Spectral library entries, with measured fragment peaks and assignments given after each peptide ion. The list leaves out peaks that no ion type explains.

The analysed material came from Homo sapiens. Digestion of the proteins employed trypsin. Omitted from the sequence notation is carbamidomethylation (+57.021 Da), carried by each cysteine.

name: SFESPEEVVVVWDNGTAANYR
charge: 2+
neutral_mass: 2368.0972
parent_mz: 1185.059
452.230 ; intensité 12 y3,
523.257 ; intensité 32 y4,
594.298 ; intensité 27 y5,
806.331 ; intensité 14 b7,
905.385 ; intensité 22 b8,
981.441 ; intensité 44 y9,
1003.480 ; intensité 22 y18 2+,
1004.472 ; intensité 70 b9,
1103.525 ; intensité 76 b10,
1167.520 ; intensité 79 y10,
1168.528 ; intensité 100 y10 isotope,
1176.056 ; intensité 58 precursor-H2O 2+,
1202.587 ; intensité 23 b11,
1266.597 ; intensité 73 y11,
1365.676 ; intensité 16 y12
Match probability: 99%

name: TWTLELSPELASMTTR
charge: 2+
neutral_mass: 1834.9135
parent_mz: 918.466
288.134 ; intensité 12 b2,
371.173 ; intensité 15 b3-H2O,
389.181 ; intensité 30 b3,
457.264 ; intensité 5 internal TLEL,
484.256 ; intensité 28 b4-H2O,
502.273 ; intensité 6 b4,
508.257 ; intensité 16 y4,
595.285 ; intensité 10 y5,
613.299 ; intensité 22 b5-H2O,
631.307 ; intensité 25 b5,
666.328 ; intensité 7 y6,
726.377 ; intensité 18 b6-H2O,
744.394 ; intensité 26 b6,
831.416 ; intensité 9 b7,
908.460 ; intensité 6 y8,
909.956 ; intensité 7 precursor-NH3 2+,
1005.504 ; intensité 100 y9,
1092.539 ; intensité 79 y10,
1205.622 ; intensité 44 y11,
1310.654 ; intensité 8 b12-H2O,
1334.674 ; intensité 21 y12
Match probability: 99%

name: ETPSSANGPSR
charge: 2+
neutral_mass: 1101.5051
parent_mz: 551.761
273.121 ; intensité 4 internal SAN,
342.183 ; intensité 5 y3-NH3,
416.233 ; intensité 5 y4,
428.203 ; intensité 5 y9-NH3 2+,
436.716 ; intensité 100 y9 2+,
530.271 ; intensité 7 y5,
542.755 ; intensité 8 precursor-H2O 2+,
555.247 ; intensité 7 b6-H2O,
584.274 ; intensité 6 y6-NH3,
601.302 ; intensité 10 y6,
669.285 ; intensité 6 b7-H2O,
688.331 ; intensité 21 y7,
757.362 ; intensité 8 y8-H2O,
775.376 ; intensité 33 y8,
872.425 ; intensité 22 y9
Match probability: 99%